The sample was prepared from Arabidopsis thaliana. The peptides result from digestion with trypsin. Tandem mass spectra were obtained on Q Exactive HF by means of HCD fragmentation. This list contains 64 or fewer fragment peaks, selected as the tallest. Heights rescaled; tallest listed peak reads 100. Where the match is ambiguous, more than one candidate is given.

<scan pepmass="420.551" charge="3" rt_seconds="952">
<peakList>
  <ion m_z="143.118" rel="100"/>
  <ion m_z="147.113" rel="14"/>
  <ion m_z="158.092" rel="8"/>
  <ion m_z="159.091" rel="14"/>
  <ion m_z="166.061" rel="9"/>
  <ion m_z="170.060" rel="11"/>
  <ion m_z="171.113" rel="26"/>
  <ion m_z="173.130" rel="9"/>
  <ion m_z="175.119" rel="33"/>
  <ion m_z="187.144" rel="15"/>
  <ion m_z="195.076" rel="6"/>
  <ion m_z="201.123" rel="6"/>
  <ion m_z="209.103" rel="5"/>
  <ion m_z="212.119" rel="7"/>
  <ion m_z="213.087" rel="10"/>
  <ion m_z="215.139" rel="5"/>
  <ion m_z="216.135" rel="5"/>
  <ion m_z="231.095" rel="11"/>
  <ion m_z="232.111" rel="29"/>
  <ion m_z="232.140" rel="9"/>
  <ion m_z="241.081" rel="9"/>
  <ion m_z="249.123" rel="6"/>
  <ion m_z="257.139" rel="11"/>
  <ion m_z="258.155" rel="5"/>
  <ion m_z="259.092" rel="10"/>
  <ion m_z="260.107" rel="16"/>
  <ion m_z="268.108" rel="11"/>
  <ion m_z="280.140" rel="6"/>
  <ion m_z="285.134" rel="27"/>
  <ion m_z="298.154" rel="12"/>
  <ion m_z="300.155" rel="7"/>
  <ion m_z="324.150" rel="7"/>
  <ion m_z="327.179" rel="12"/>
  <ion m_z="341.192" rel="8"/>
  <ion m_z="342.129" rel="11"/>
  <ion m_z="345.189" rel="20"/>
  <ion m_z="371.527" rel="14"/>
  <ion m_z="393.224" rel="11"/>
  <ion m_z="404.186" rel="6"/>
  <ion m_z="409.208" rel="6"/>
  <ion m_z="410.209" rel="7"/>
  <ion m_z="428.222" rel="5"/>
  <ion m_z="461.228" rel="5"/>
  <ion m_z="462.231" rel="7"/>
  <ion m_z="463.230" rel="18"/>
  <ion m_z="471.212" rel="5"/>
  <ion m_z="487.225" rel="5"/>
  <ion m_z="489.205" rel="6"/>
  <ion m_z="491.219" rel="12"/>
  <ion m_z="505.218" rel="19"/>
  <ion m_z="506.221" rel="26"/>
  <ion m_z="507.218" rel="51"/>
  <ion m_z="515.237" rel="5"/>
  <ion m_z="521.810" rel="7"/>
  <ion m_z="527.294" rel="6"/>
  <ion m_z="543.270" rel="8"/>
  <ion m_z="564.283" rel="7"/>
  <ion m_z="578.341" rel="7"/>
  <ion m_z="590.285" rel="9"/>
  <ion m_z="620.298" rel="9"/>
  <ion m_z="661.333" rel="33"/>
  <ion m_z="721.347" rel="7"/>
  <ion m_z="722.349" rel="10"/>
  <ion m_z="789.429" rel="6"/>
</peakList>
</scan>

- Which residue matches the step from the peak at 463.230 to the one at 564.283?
  The gap equals 101.053 and corresponds to threonine (T), which has a residue mass of 101.048.

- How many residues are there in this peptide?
  Residue count: 10.

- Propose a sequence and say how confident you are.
  FHWKPTC[+57.0215]GVK, firm, 99%

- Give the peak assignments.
  147.113: y1+, 159.091: imm W, 257.139: a2+, 285.134: b2+, 300.155: b4++, 371.527: y9+++, 463.230: y4+, 471.212: b3+, 564.283: y5+, 661.333: y6+, 789.429: y7+